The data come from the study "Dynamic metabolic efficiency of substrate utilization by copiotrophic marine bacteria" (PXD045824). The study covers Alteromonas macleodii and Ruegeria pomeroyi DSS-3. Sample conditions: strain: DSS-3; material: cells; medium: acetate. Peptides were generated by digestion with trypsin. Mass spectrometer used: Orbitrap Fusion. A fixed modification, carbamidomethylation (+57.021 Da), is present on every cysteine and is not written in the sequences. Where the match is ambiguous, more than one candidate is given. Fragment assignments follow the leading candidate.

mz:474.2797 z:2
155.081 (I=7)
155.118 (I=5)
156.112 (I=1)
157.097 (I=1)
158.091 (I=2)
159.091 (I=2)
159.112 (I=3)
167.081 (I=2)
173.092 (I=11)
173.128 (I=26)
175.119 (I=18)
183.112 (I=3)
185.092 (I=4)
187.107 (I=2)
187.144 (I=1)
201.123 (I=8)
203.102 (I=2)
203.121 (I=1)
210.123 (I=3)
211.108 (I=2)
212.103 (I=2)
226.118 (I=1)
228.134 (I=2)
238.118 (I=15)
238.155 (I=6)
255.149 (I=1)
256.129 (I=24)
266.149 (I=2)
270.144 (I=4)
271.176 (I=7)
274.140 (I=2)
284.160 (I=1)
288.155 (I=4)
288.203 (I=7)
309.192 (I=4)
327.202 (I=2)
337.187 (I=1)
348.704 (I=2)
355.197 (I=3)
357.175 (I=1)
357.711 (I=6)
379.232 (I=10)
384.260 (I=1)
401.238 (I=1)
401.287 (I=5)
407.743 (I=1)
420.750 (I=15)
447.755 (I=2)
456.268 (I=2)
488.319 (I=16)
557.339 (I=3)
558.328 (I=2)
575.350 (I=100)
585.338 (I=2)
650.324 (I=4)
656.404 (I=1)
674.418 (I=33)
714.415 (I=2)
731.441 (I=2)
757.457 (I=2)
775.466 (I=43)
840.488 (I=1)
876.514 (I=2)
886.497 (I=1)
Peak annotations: 175.119 y1 +R, 288.203 y2 +L, 401.287 y3 +I, 488.319 y4 +S, 575.350 y5 +S, 674.418 y6 +V, 775.466 y7 +T, 876.514 y8 +T, 173.092 b2 +AT, 274.140 b3 +T, 158.091 y1-17, 271.176 y2-17, 384.260 y3-17, 557.339 y5-18, 558.328 y5-17, 656.404 y6-18, 757.457 y7-18, 379.232 y7-18^2, 155.081 b2-18, 256.129 b3-18, 355.197 b4-18, 159.112 internal VS-28, 173.128 internal TV-28, 183.112 internal TV-18, 185.092 internal TT-18, 187.107 internal VS, 201.123 internal TV, 203.102 internal TT, 270.144 internal TVS-18, 288.155 internal TVS, 401.238 internal SSIL
Shortlist:
1. ATTVSSILR, 99%
Protein: Trk system potassium uptake protein TrkA (trkA, Q5LRP2); Protein positions: 356-364; Organism: Ruegeria pomeroyi; Measured neutral mass: 946.545 Da